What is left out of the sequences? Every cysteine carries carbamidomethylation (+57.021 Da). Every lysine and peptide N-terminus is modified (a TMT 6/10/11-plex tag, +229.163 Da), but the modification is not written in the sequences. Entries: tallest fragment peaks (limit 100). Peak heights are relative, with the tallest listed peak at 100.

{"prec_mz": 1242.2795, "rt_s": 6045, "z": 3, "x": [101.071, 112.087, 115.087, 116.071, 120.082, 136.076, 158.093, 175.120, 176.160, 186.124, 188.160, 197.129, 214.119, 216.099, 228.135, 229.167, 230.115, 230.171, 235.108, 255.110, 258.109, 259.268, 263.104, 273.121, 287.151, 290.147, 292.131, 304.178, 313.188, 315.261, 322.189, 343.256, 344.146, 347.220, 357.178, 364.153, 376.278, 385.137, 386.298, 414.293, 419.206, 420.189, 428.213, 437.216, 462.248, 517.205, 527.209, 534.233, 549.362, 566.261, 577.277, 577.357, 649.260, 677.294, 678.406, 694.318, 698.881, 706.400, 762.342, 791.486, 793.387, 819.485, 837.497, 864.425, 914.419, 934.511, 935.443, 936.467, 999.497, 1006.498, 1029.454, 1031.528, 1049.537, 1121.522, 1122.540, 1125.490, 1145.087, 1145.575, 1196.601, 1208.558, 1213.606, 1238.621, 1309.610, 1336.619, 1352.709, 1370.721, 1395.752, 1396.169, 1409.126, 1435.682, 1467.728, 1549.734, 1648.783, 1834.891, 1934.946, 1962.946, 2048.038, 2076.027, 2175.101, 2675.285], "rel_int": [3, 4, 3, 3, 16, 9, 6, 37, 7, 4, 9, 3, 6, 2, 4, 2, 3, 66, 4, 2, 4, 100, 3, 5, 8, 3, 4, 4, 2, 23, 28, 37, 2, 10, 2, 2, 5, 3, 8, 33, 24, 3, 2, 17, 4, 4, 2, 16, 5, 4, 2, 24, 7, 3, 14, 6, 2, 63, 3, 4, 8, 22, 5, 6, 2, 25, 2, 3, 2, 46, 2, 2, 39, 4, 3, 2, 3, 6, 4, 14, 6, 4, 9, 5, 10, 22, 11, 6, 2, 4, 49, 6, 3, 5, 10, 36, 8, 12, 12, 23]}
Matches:
1) LAYEIN[Deamidated]DFRDGFYQIVNVQSDAAAVQEFDR via the M+1 peak, probability 90%
Modifications: deamidation on N6
Chemical formula: C164[13C]4H248N41[15N]O54
Calculated mass: 3722.8056 Da
Share of listed intensity explained: 74%
Cleavages seen: 26 of 29
From protein: Small ribosomal subunit protein bS6 (rpsF, P21468)
Position in protein: 48-77
Taxon: Bacillus subtilis
Residues the ladder does not order: G11-Y13
Assignments:
- 175.120: y1
- 290.147: y2
- 437.216: y3
- 566.261: y4
- 694.318: y5
- 793.387: y6
- 864.425: y7
- 1006.498: y9
- 1121.522: y10
- 1208.558: y11
- 1336.619: y12
- 1435.682: y13
- 1549.734: y14
- 2675.285: y23
- 343.256: b1
- 414.293: b2
- 577.357: b3
- 706.400: b4
- 819.485: b5
- 934.511: b6
- 1049.537: b7
- 1196.601: b8
- 1352.709: b9
- 1467.728: b10
- 1834.891: b13
- 1962.946: b14
- 2076.027: b15
- 2175.101: b16
- 1145.087: b17²⁺
- 158.093: y1-NH3
- 273.121: y2-NH3
- 419.206: y3-H2O
- 420.189: y3-NH3
- 677.294: y5-NH3
- 936.467: y17-H2O²⁺
- 1031.528: b7-H2O
- 315.261: a1
- 386.298: a2
- 549.362: a3
- 678.406: a4
- 791.486: a5
- 1934.946: a14
- 2048.038: a15
- 186.124: int(VN-CO)
- 214.119: int(VN)
- 216.099: int(QS)
- 228.135: int(VQ)
- 230.115: int(QE-CO)
- 235.108: int(AY)
- 258.109: int(QE)
- 263.104: int(DF)
- 292.131: int(YQ)
- 304.178: int(FR)
- 313.188: int(VNV)
- 344.146: int(IN[Deamidated]D)
- 357.178: int(VQE)
- 364.153: int(AYE)
- 428.213: int(AVQE)
- 534.233: int(N[Deamidated]DFR)
- 101.071: imm. Q
- 112.087: imm. R-NH3
- 120.082: imm. F
- 136.076: imm. Y
- 230.171: intact tag

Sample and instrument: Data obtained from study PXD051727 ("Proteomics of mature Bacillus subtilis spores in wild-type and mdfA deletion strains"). This one is from Bacillus subtilis PY79. The sample: strain: PY79; material: mature spores; extract: high pH reversed-phase peptide fraction; fraction: 3. Digestion: trypsin. Instrument of acquisition: Orbitrap Fusion.